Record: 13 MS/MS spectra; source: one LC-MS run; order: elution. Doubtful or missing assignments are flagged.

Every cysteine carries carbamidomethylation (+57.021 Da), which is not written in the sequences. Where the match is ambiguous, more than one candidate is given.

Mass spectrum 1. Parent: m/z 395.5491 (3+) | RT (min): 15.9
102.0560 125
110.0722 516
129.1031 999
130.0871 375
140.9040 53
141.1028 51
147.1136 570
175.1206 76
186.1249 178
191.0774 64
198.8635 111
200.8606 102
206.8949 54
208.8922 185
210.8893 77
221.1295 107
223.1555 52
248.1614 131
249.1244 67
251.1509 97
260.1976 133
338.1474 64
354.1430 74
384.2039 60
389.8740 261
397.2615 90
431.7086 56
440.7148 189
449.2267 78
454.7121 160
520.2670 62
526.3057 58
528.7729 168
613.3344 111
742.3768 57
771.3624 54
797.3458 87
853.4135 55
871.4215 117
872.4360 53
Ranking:
* KGKEESEHLK | 0.99
Calculated monoisotopic mass: 1183.6197 Da | Error: +4.9 ppm | Intensity explained: 71% | Protein: Mitochondrial outer membrane protein OM14 C-terminal domain-containing protein (CAALFM_C101490WA, Q5A8Z9) | Observed mass: 1183.625 Da
Peak annotations: 147.1136 (y1); 260.1976 (y2); 397.2615 (y3); 526.3057 (y4); 613.3344 (y5); 742.3768 (y6); 871.4215 (y7); 528.7729 (y9++); 186.1249 (b2); 129.1031 (y1-H2O); 130.0871 (y1-NH3); 853.4135 (y7-H2O); 771.3624 (b7-NH3); 454.7121 (b8-NH3++); 389.8740 (parent-NH3+++); 223.1555 (HL-CO internal); 251.1509 (HL internal); 354.1430 (SEH internal); 102.0560 (immonium E); 110.0722 (immonium H)

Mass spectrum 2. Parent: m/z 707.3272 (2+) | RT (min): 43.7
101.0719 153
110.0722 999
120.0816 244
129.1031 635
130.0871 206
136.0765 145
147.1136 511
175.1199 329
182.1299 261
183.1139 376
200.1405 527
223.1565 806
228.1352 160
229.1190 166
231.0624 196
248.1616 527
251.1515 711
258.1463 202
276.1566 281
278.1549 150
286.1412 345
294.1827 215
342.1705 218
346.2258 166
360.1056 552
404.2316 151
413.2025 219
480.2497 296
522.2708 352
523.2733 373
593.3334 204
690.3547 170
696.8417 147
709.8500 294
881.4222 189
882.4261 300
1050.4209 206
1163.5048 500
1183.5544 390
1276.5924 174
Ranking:
* HLIDENDCIER | 0.90
Calculated monoisotopic mass: 1412.6354 Da | Error: +3.1 ppm | Intensity explained: 30% | Protein: Decapping enzyme complex catalytic subunit (DCP2, A0A1D8PTQ2) | Observed mass: 1412.640 Da
Peak annotations: 175.1199 (y1); 1050.4209 (y8); 1163.5048 (y9); 1276.5924 (y10); 251.1515 (b2); 346.2258 (b3-H2O); 223.1565 (a2); 110.0722 (immonium H)

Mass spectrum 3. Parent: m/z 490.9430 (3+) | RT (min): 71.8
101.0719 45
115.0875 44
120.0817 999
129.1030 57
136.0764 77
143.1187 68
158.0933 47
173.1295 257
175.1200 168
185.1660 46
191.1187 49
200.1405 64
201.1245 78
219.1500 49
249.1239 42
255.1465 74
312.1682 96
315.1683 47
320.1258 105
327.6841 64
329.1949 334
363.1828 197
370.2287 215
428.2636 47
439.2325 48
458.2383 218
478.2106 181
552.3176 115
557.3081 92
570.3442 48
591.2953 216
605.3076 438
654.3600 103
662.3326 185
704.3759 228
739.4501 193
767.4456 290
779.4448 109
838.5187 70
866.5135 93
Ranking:
* TGIREPIVFEGPR | 0.99
Calculated monoisotopic mass: 1469.7991 Da | Error: +5.5 ppm | Intensity explained: 60% | Protein: protein disulfide-isomerase (PDI1, A0A1D8PR99) | Observed mass: 1469.807 Da
Peak annotations: 175.1200 (y1); 329.1949 (y3); 458.2383 (y4); 605.3076 (y5); 704.3759 (y6); 428.2636 (b4); 557.3081 (b5); 654.3600 (b6); 327.6841 (b6++); 767.4456 (b7); 866.5135 (b8); 158.0933 (y1-NH3); 255.1465 (y2-NH3); 312.1682 (y3-NH3); 739.4501 (a7); 838.5187 (a8); 120.0817 (immonium F)
Likely interfering peptide: GDFAIDMGR, 2+, precursor 491.23. Ions: 320.1258 (b3); 363.1828 (y3); 478.2106 (y4); 591.2953 (y5); 662.3326 (y6)

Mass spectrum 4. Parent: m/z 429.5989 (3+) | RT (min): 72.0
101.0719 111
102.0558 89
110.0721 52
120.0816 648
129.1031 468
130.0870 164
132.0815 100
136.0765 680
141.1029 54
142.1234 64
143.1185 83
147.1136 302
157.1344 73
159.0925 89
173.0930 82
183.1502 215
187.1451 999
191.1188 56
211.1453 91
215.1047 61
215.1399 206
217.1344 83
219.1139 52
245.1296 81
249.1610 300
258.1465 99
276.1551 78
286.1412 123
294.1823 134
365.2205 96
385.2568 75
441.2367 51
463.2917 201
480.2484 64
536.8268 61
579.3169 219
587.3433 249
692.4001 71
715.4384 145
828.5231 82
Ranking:
* TIFPIKPTIEK | 0.99
Calculated monoisotopic mass: 1285.7646 Da | Error: +8.0 ppm | Intensity explained: 62% | Observed mass: 1285.775 Da
Peak annotations: 147.1136 (y1); 276.1551 (y2); 587.3433 (y5); 715.4384 (y6); 828.5231 (y7); 463.2917 (y8++); 536.8268 (y9++); 215.1399 (b2); 129.1031 (y1-H2O); 130.0870 (y1-NH3); 258.1465 (y2-H2O); 187.1451 (a2); 183.1502 (PI-CO internal); 211.1453 (PI internal); 217.1344 (FP-CO internal); 245.1296 (FP internal); 441.2367 (PTIE internal); 102.0558 (immonium E); 120.0816 (immonium F)

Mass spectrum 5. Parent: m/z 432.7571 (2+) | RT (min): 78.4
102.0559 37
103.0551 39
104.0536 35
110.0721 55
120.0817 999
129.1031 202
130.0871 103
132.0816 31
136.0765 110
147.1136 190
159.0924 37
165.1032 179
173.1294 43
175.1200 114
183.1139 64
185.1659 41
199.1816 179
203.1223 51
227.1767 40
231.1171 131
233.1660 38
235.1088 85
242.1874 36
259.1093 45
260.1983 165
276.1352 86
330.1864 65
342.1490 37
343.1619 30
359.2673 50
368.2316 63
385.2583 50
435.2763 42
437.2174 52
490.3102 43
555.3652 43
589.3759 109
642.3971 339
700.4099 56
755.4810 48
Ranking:
* FQVMVLK | 0.99
Calculated monoisotopic mass: 863.4939 Da | Error: +6.6 ppm | Intensity explained: 57% | Protein: Large ribosomal subunit protein eL14 (RPL14, A0A1D8PFL9) | Observed mass: 863.500 Da
Peak annotations: 147.1136 (y1); 260.1983 (y2); 359.2673 (y3); 490.3102 (y4); 589.3759 (y5); 276.1352 (b2); 129.1031 (y1-H2O); 130.0871 (y1-NH3); 242.1874 (y2-H2O); 700.4099 (y6-NH3); 259.1093 (b2-NH3); 203.1223 (VM-CO internal); 231.1171 (VM internal); 330.1864 (VMV internal); 104.0536 (immonium M); 120.0817 (immonium F)

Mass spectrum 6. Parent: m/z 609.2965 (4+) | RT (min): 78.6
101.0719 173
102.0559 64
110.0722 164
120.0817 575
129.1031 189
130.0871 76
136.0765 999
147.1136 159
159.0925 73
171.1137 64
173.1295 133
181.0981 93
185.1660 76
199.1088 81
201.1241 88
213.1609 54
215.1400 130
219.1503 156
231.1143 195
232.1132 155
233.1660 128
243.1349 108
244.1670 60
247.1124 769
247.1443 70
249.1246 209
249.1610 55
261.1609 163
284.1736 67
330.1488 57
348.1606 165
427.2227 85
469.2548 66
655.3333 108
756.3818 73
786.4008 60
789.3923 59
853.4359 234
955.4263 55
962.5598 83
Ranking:
* EFYQGNHTIYLSQPTWANHK | 0.90
Calculated monoisotopic mass: 2433.1502 Da | Error: +2.7 ppm | Intensity explained: 61% | Protein: Aspartate aminotransferase (AAT21, Q59N40) | Observed mass: 2433.157 Da
Peak annotations: 147.1136 (y1); 284.1736 (y2); 469.2548 (y4); 655.3333 (y5); 756.3818 (y6); 853.4359 (y7); 427.2227 (y7++); 129.1031 (y1-H2O); 130.0871 (y1-NH3); 102.0559 (a1); 249.1246 (a2); 171.1137 (PT-CO internal); 173.1295 (LS-CO internal); 181.0981 (PT-H2O internal); 199.1088 (PT internal); 201.1241 (LS internal); 215.1400 (TI internal); 101.0719 (immonium Q); 110.0722 (immonium H); 120.0817 (immonium F); 136.0765 (immonium Y); 159.0925 (immonium W)

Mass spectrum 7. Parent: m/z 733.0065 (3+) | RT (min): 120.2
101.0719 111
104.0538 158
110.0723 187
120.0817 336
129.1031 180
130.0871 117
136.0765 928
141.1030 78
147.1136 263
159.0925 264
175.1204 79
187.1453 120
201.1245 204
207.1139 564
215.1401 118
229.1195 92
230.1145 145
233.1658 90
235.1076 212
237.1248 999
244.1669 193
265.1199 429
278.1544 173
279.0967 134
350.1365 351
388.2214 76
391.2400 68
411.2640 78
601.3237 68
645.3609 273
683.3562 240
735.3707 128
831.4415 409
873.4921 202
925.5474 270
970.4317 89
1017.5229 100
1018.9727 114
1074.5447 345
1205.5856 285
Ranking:
* AYDLSDFMDEHPGGSAIIMK | 0.90
Calculated monoisotopic mass: 2195.9867 Da | Error: +5.0 ppm | Intensity explained: 48% | Protein: L-lactate dehydrogenase (cytochrome) (CYB2, Q5AKX8) | Observed mass: 2195.998 Da
Peak annotations: 147.1136 (y1); 278.1544 (y2); 391.2400 (y3); 873.4921 (y9); 235.1076 (b2); 350.1365 (b3); 129.1031 (y1-H2O); 130.0871 (y1-NH3); 645.3609 (y6-NH3); 207.1139 (a2); 201.1245 (LS internal); 229.1195 (DL internal); 279.0967 (YD internal); 104.0538 (immonium M); 110.0723 (immonium H); 120.0817 (immonium F); 136.0765 (immonium Y)

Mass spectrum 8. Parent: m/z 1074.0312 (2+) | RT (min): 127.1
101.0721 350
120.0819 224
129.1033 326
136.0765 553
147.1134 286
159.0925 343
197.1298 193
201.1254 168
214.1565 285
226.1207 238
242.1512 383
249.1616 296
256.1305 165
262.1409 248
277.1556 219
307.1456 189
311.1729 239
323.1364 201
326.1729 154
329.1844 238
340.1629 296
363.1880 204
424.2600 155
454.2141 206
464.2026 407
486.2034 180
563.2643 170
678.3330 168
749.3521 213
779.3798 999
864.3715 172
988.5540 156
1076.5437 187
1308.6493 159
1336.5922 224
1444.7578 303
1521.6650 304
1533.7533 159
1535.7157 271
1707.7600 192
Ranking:
* LYEGVNYSIESIPVEFCK | 0.90
Calculated monoisotopic mass: 2146.0293 Da | Error: +8.7 ppm | Intensity explained: 35% | Protein: Mitochondrial 54S ribosomal protein YmL16 (MRPL6, A0A1D8PRP9) | Observed mass: 2146.048 Da
Peak annotations: 147.1134 (y1); 307.1456 (y2); 454.2141 (y3); 779.3798 (y6); 1308.6493 (y11); 277.1556 (b2); 129.1033 (y1-H2O); 249.1616 (a2); 326.1729 (PVE internal); 120.0819 (immonium F); 136.0765 (immonium Y)

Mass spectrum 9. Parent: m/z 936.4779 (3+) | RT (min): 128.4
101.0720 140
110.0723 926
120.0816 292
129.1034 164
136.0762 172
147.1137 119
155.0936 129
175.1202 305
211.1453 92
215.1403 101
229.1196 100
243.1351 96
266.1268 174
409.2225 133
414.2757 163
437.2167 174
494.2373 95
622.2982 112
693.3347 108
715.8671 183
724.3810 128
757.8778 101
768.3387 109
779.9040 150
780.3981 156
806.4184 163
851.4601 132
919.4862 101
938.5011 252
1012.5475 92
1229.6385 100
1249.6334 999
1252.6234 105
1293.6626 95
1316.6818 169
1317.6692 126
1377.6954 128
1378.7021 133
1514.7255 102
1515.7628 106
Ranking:
* LADHGQAILCTIHQPSALIMAEFDR | 0.90
Calculated monoisotopic mass: 2806.3895 Da | Error: +8.0 ppm | Intensity explained: 64% | Protein: Pleiotropic ABC efflux transporter of multiple drugs CDR1 (CDR1, Q5ANA3) | Observed mass: 2806.412 Da
Peak annotations: 175.1202 (y1); 768.3387 (y6); 1249.6334 (y11); 1377.6954 (y12); 757.8778 (y13++); 437.2167 (b4); 494.2373 (b5); 622.2982 (b6); 693.3347 (b7); 806.4184 (b8); 1293.6626 (b12); 715.8671 (b13++); 779.9040 (b14++); 409.2225 (a4); 215.1403 (TI internal); 266.1268 (HQ internal); 101.0720 (immonium Q); 110.0723 (immonium H); 120.0816 (immonium F); 1378.7021 (y12 13C)

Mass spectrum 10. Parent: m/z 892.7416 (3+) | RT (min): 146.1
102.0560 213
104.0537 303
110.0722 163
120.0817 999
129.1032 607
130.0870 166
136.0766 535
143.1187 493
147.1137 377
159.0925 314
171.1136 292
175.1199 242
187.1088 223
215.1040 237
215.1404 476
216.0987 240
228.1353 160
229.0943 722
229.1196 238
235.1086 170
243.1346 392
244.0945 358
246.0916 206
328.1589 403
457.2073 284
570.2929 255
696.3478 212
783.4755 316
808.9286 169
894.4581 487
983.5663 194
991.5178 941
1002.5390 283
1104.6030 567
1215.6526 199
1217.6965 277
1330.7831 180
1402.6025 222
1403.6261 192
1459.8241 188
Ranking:
* GLVNEFDGDVEVLDDLNDHWCSK | 0.60
Observed mass: 2675.203 Da
Peak annotations: 147.1137 (y1); 1402.6025 (y11); 171.1136 (b2); 129.1032 (y1-H2O); 130.0870 (y1-NH3); 143.1187 (a2); 102.0560 (immonium E); 110.0722 (immonium H); 120.0817 (immonium F); 159.0925 (immonium W)

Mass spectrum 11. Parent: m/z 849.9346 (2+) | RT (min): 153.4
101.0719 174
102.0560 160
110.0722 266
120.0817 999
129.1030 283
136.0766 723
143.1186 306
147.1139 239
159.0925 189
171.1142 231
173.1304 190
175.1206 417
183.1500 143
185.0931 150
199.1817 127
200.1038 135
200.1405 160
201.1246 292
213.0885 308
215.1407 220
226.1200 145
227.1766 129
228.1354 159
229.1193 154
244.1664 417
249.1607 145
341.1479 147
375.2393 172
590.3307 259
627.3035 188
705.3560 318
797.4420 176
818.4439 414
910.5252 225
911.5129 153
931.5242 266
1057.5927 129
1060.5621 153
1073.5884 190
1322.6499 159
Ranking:
* GIDPDQYIQFFSLR | 0.90
Calculated monoisotopic mass: 1697.8413 Da | Error: +7.8 ppm | Intensity explained: 38% | Protein: Phospholipase (PLD1, A0A1D8PF62) | Observed mass: 1697.855 Da
Peak annotations: 175.1206 (y1); 375.2393 (y3); 797.4420 (y6); 910.5252 (y7); 1073.5884 (y8); 171.1142 (b2); 143.1186 (a2); 341.1479 (PDQ internal); 101.0719 (immonium Q); 120.0817 (immonium F); 136.0766 (immonium Y)

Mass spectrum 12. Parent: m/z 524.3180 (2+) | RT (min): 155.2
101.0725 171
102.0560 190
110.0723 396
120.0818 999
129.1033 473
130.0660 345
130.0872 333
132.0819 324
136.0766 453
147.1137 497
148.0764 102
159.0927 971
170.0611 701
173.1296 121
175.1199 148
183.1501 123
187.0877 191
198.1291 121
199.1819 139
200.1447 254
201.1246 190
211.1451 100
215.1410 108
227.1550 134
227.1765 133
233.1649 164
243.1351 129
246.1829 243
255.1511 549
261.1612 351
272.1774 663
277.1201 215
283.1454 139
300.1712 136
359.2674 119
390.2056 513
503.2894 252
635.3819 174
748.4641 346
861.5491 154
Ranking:
* WLLFELVK | 0.99
Calculated monoisotopic mass: 1046.6165 Da | Error: +4.8 ppm | Intensity explained: 51% | Observed mass: 1046.621 Da
Peak annotations: 147.1137 (y1); 246.1829 (y2); 359.2674 (y3); 635.3819 (y5); 748.4641 (y6); 861.5491 (y7); 300.1712 (b2); 129.1033 (y1-H2O); 130.0872 (y1-NH3); 272.1774 (a2); 390.2056 (LFE internal); 503.2894 (LLFE internal); 102.0560 (immonium E); 120.0818 (immonium F); 159.0927 (immonium W)

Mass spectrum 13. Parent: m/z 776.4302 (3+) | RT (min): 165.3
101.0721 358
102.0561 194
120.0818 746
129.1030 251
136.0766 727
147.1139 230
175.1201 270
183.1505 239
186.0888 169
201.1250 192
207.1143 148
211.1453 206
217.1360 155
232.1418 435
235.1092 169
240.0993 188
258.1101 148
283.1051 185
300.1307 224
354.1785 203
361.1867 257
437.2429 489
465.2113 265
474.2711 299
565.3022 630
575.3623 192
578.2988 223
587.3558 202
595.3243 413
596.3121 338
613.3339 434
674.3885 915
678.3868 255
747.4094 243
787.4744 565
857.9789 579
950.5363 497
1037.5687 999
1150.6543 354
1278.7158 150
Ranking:
* QGNVTLPPLEQLSYISLLEGR | 0.99
Calculated monoisotopic mass: 2326.2533 Da | Error: +6.7 ppm | Intensity explained: 79% | Protein: Acyl-coenzyme A oxidase (PXP2, Q5AJD6) | Observed mass: 2326.269 Da
Peak annotations: 175.1201 (y1); 232.1418 (y2); 361.1867 (y3); 474.2711 (y4); 587.3558 (y5); 674.3885 (y6); 787.4744 (y7); 950.5363 (y8); 1037.5687 (y9); 1150.6543 (y10); 1278.7158 (y11); 857.9789 (y15++); 186.0888 (b2); 300.1307 (b3); 613.3339 (b6); 283.1051 (b3-NH3); 595.3243 (b6-H2O); 596.3121 (b6-NH3); 101.0721 (a1); 183.1505 (LP-CO internal); 201.1250 (VT internal); 211.1453 (LP internal); 240.0993 (EQ-H2O internal); 258.1101 (EQ internal); 437.2429 (PPLE internal); 565.3022 (PPLEQ internal); 678.3868 (PPLEQL internal); 102.0561 (immonium E); 136.0766 (immonium Y)

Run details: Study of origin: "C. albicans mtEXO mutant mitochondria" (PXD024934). Material from Candida albicans was analysed. The sample: material: isolated mitochondria; extract: FASP trypsin digest. The digesting enzyme was trypsin. Setup: LTQ Orbitrap Elite, HCD.